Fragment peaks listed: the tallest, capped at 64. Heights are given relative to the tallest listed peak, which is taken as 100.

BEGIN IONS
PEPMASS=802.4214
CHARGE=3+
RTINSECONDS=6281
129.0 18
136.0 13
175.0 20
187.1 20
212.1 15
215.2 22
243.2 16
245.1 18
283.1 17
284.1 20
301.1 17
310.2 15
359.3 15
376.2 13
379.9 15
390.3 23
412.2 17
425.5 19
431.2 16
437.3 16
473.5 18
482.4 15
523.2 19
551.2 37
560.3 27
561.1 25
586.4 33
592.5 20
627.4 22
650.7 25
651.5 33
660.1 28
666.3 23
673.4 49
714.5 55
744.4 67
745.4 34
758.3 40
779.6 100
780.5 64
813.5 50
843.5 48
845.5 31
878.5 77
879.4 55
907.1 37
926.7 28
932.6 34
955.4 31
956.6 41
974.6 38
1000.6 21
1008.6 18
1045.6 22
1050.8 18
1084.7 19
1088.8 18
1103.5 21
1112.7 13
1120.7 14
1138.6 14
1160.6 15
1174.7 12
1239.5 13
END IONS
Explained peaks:
175.0 → y(1) +R
431.2 → y(4) +QAG
560.3 → y(5) +E
673.4 → y(6) +L
744.4 → y(7) +A
843.5 → y(8) +V
956.6 → y(9) +L
1174.7 → y(11) +SM
974.6 → b(8)
1103.5 → b(9) +E
660.1 → b(11)^2 +QS
215.2 → y(2)-NH3
745.4 → y(7)+i
Call: SFIERDLIEQSMLVALEQAGR (99%)
Modified residues: none
Elemental formula: C104H173N29O34S
Theoretical neutral mass: 2404.2420 Da
Matched intensity: 24%
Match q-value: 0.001
Protein: OTU domain-containing protein 7B (OTUD7B, Q6GQQ9)
Location: 149-169
Precursor neutral mass: 2404.242 Da
Order taken from the database: S1-I8, Q18-G20

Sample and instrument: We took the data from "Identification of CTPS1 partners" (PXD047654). Source organism: Homo sapiens. Experimental condition: strain: HEK293T; material: cells; extract: GFP-Trap immunoprecipitate, on-bead tryptic digest. For digestion, trypsin was used. Spectra were recorded on Orbitrap Fusion using HCD fragmentation. Fragment masses are of low resolution, good to about 0.5 m/z.